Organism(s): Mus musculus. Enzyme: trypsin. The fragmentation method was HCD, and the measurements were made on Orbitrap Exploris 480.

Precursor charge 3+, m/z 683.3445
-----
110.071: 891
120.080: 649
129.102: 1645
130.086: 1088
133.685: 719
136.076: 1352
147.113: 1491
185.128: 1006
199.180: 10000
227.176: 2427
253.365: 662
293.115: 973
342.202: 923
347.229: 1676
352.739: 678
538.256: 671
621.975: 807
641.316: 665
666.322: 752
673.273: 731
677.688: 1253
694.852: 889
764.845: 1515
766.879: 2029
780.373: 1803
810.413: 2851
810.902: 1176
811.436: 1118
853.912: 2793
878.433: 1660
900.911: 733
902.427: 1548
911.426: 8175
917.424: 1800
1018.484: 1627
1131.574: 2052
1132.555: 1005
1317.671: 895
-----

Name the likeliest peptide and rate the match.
{"LIDSSGSASVLTHSSSGN(+0.98)SLK": "95%"}

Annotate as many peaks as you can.
110.071: immonium H | 129.102: y1-H2O | 130.086: y1-NH3 | 147.113: y1 | 199.180: a2 | 227.176: b2 | 342.202: b3 | 347.229: y3 | 694.852: y14^2 | 766.879: y16^2 | 780.373: y8 | 853.912: y18^2 | 902.427: y19-H2O^2 | 911.426: y19^2 | 917.424: y9 | 1018.484: y10 | 1317.671: y13

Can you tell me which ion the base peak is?
m/z 199.180: a2, the first 2 residues (LI), charge 1+, minus CO.

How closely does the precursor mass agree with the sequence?
+2.3 ppm, based on a calculated m/z of 683.3429.

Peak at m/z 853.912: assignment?
m/z 853.912: y18^2, the last 18 residues (SSGSASVLTHSSSGNSLK), charge 2+.

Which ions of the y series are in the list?
y1, y3, y8, y9, y10, y13, y14, y16, y18 and y19.